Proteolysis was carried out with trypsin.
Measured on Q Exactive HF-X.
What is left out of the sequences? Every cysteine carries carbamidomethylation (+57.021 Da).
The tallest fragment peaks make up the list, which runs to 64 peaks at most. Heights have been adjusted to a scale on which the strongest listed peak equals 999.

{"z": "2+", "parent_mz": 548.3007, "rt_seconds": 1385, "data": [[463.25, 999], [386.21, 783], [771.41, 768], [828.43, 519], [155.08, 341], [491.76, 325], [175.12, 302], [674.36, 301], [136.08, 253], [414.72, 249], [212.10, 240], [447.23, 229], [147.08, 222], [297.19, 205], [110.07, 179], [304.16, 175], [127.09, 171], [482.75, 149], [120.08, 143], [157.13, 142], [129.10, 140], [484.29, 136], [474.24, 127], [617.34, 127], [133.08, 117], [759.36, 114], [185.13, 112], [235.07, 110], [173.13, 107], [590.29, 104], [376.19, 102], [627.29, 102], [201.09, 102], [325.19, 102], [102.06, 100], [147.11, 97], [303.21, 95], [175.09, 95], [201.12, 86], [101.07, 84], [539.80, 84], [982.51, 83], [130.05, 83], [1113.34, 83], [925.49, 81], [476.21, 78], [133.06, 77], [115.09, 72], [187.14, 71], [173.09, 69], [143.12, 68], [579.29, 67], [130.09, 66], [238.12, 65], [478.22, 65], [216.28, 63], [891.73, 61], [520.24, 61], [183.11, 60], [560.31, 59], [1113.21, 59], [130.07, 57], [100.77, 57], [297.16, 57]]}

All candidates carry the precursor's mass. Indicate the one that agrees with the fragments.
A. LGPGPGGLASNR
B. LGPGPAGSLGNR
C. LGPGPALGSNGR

Option A: LGPGPGGLASNR. Ion types: b and y; matched: 15 for A, 11 for B and 11 for C.

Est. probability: 99%
Explained peaks: 127.09 = internal GP-CO, 143.12 = a2, 155.08 = internal GP, 157.13 = internal LA-CO, 175.12 = y1, 185.13 = internal LA, 212.10 = internal GPG, 297.19 = a4, 325.19 = b4, 376.19 = y3, 386.21 = y8²⁺, 414.72 = y9²⁺, 447.23 = y4, 463.25 = y10²⁺, 482.75 = y11-H2O²⁺, 491.76 = y11²⁺, 560.31 = y5, 617.34 = y6, 674.36 = y7, 771.41 = y8, 828.43 = y9, 925.49 = y10, 982.51 = y11